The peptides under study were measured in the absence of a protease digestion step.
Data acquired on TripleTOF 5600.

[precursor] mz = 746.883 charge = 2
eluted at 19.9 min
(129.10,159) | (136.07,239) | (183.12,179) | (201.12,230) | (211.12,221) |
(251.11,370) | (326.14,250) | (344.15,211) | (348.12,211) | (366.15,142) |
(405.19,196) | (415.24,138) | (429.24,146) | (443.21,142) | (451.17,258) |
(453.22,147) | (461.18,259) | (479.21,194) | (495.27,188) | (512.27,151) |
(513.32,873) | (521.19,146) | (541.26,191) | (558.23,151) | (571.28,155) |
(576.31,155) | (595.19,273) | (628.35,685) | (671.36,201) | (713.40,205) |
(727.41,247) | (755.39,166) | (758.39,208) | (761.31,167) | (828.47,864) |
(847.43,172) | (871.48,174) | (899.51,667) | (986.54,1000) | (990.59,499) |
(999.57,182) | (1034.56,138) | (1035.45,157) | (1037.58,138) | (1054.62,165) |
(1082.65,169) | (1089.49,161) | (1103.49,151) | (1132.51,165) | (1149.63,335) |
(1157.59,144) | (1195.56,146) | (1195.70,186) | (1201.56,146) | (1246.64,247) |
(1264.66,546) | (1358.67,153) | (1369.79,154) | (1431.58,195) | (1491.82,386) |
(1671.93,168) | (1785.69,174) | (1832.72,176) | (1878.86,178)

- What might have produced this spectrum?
  EVDYSATVDQRLP
Confidence in the match: 90%

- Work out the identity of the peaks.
  m/z 513.32: y4
m/z 628.35: y5
m/z 727.41: y6
m/z 828.47: y7
m/z 899.51: y8
m/z 986.54: y9
m/z 1149.63: y10
m/z 1264.66: y11
m/z 344.15: b3
m/z 1246.64: y11-18
m/z 326.14: b3-18
m/z 201.12: a2
m/z 136.07: Imm-Y

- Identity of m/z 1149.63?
  Identity of m/z 1149.63: y10 - the last 10 residues (YSATVDQRLP), charge 1+.

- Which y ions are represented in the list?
  y4, y5, y6, y7, y8, y9, y10 and y11.

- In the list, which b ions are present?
  b3.